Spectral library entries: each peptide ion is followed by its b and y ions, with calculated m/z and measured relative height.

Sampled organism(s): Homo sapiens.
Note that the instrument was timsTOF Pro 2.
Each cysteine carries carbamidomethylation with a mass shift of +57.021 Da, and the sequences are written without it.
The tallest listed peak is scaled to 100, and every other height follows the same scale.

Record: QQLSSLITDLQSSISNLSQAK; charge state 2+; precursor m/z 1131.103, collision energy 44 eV
218.150 59 y_2
257.124 59 b_2
346.208 73 y_3
370.208 65 b_3
433.241 48 y_4
457.241 59 b_4
546.325 39 y_5
657.357 30 b_6
660.367 58 y_6
747.400 77 y_7
770.441 77 b_7
860.484 100 y_8
871.488 42 b_8
947.516 18 y_9
986.515 22 b_9
1034.548 77 y_10
1162.606 54 y_11
1227.658 60 b_11
1275.690 38 y_12
1390.717 37 y_13
1491.765 22 y_14

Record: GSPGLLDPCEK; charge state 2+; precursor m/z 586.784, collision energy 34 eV
436.186 58 y_3
533.239 67 y_4
640.330 81 b_7
648.266 75 y_5
761.350 100 y_6
874.434 60 y_7
931.455 69 y_8

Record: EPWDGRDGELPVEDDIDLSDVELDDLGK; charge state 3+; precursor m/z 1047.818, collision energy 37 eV
317.218 81 y_3
432.245 48 y_4
528.209 66 b_4
547.272 21 y_5
578.257 77 b_10++
626.783 29 b_11++
659.822 65 y_12++
660.356 75 y_6
676.318 64 b_12++
716.364 84 y_13++
740.839 57 b_13++
741.331 73 b_6
789.399 62 y_7
798.352 19 b_14++
855.866 70 b_15++
888.467 30 y_8
895.913 100 y_16++
912.408 77 b_16++
969.921 51 b_17++
993.973 54 y_18++
1003.494 37 y_9
1026.463 72 b_18++
1042.422 72 b_9
1050.515 49 y_19++
1069.979 29 b_19++
1090.526 53 y_10
1127.493 65 b_20++
1155.506 28 b_10
1177.027 29 b_21++
1203.610 20 y_11
1241.548 56 b_22++
1307.622 71 y_24++
1318.637 35 y_12
1458.175 43 y_26++
1498.170 48 b_27++

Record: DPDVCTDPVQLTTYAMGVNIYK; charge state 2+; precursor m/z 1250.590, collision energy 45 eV
328.114 100 b_3
427.182 56 b_4
537.303 20 y_4
587.213 36 b_5
688.261 45 b_6
693.393 55 y_6
803.288 21 b_7
824.433 37 y_7
895.471 36 y_8
999.409 21 b_9
1058.534 40 y_9
1159.582 35 y_10
1260.629 9 y_11

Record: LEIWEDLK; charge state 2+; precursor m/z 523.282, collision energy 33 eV
243.134 100 b_2
375.224 65 y_3
504.266 83 y_4
542.297 71 b_4
690.346 67 y_5
803.430 11 y_6
932.472 56 y_7

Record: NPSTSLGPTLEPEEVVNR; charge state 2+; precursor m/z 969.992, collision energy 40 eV
289.162 62 y_2
487.215 73 b_5
600.299 100 b_6
616.341 51 y_5
657.320 77 b_7
754.373 41 b_8
842.437 65 y_7
968.505 25 b_10
971.479 19 y_8
1097.547 50 b_11
1194.600 65 b_12
1282.664 37 y_11
1339.685 38 y_12
1452.769 40 y_13

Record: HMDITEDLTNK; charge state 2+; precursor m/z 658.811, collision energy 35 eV
261.156 55 y_2
269.107 64 b_2
362.203 62 y_3
384.134 47 b_3
475.287 85 y_4
497.218 85 b_4
590.314 47 y_5
598.265 10 b_5
727.308 72 b_6
820.405 100 y_7
842.335 55 b_7
933.489 65 y_8
955.419 56 b_8
1048.516 56 y_9
1056.467 21 b_9
1179.556 23 y_10

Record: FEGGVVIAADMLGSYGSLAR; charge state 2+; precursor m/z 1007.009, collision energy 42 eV
246.156 51 y_2
277.118 36 b_2
334.140 8 b_3
359.240 16 y_3
391.161 24 b_4
446.272 25 y_4
490.230 75 b_5
503.294 67 y_5
589.298 100 b_6
666.357 8 y_6
702.382 76 b_7
753.389 13 y_7
773.419 43 b_8
810.410 54 y_8
844.456 30 b_9
923.495 38 y_9
959.483 21 b_10
1054.535 33 y_10
1090.524 9 b_11
1169.562 33 y_11
1203.608 11 b_12
1240.599 4 y_12
1260.629 17 b_13
1311.636 25 y_13
1347.661 18 b_14
1424.720 31 y_14
1510.725 4 b_15
1523.789 30 y_15
1567.746 14 b_16
1654.778 19 b_17

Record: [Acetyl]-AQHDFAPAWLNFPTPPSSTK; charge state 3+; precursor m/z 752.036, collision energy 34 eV
407.719 95 y_8++
494.199 76 b_4
519.277 59 y_5
533.741 81 b_9++
616.330 45 y_6
641.268 54 b_5
712.305 100 b_6
717.378 99 y_7
814.430 80 y_8
880.395 43 b_8
938.467 75 y_17++
961.499 60 y_9
1003.973 73 b_18++
1006.997 59 y_18++
1066.474 69 b_9
1075.542 73 y_10
1179.558 44 b_10
1188.626 35 y_11